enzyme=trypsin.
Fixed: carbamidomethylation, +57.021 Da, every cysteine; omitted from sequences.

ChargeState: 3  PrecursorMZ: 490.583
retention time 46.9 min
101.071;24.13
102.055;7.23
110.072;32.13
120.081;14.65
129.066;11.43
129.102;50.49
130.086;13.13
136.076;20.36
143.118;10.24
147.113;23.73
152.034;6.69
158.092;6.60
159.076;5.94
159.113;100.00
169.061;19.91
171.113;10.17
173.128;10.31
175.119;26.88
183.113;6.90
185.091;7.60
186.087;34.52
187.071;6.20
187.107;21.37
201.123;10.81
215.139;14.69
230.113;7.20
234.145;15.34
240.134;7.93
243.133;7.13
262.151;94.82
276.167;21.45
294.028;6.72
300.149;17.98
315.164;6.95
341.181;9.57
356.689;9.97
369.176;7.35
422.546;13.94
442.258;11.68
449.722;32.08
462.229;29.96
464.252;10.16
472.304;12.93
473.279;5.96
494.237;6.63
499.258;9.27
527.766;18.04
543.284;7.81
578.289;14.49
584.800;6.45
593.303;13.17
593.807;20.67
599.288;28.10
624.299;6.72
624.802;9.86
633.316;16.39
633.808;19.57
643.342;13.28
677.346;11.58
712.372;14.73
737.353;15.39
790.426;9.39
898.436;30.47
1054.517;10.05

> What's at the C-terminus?
Arginine (R)

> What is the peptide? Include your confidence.
1. SVQTGVGELHGETR [99%]

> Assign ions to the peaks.
175.119 y1+
276.167 y2+
462.229 y4+
599.288 y5+
300.149 y5++
712.372 y6+
356.689 y6++
898.436 y8+
449.722 y8++
499.258 y9++
1054.517 y10+
527.766 y10++
578.289 y11++
187.107 b2+
315.164 b3+
158.092 y1-NH3+
633.316 y12-H2O++
633.808 y12-NH3++
159.113 a2+
159.076 internal-TG
169.061 internal-GE-H2O
187.071 internal-GE
215.139 internal-EL-CO
230.113 internal-QT
243.133 internal-EL
101.071 imm. Q
102.055 imm. E
110.072 imm. H

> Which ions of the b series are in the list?
b2 and b3.

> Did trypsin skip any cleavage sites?
The peptide contains none.

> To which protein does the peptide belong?
Phospholipase D1 (Pld1, Q9Z280), residues 629 to 642.

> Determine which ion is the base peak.
The annotation at m/z 159.113 is a2+, which stands for the first 2 residues (SV), charge 1+, minus CO.